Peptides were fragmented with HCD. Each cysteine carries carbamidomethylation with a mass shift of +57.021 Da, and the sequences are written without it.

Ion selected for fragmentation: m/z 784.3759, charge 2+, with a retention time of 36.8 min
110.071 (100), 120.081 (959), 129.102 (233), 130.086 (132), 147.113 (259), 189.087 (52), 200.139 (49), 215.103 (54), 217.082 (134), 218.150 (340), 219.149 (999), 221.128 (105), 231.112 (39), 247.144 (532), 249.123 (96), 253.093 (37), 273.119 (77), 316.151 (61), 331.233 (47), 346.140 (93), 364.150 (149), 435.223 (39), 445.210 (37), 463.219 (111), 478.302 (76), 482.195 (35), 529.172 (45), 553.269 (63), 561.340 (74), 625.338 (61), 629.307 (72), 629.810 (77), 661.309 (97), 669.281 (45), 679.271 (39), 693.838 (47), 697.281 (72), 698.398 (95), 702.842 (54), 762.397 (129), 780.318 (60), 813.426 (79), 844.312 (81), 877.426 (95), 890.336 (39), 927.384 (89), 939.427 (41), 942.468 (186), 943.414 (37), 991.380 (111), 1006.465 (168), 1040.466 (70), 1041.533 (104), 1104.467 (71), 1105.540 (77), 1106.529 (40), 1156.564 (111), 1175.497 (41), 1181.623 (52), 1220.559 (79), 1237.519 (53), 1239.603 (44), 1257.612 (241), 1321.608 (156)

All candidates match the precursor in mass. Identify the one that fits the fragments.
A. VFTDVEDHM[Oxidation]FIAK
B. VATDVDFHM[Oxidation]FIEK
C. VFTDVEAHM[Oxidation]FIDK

VFTDVEDHM[Oxidation]FIAK, listed as A.

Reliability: secure
Annotated peaks:
110.071: immonium H
120.081: immonium F
129.102: y1-H2O
130.086: y1-NH3
147.113: y1
189.087: internal TD-CO
200.139: y2-H2O
215.103: internal DV
217.082: internal TD
218.150: y2
219.149: a2
221.128: internal FT-CO
231.112: internal FT-H2O
247.144: b2
249.123: internal FT
253.093: internal DH
316.151: internal TDV
331.233: y3
346.140: internal FTD-H2O
364.150: internal FTD
435.223: a4
445.210: b4-H2O
463.219: b4
478.302: y4
529.172: internal EDHM[Oxidation]
553.269: y9++
561.340: y5-CH4SO
625.338: y5
629.307: y11-CH4SO++
629.810: y11-CH4SO++ isotope
661.309: y11++
698.398: y6-CH4SO
762.397: y6
813.426: y7-CH4SO
877.426: y7
942.468: y8-CH4SO
943.414: b8
1006.465: y8
1041.533: y9-CH4SO
1105.540: y9
1156.564: y10-CH4SO
1220.559: y10
1237.519: b10
1257.612: y11-CH4SO
1321.608: y11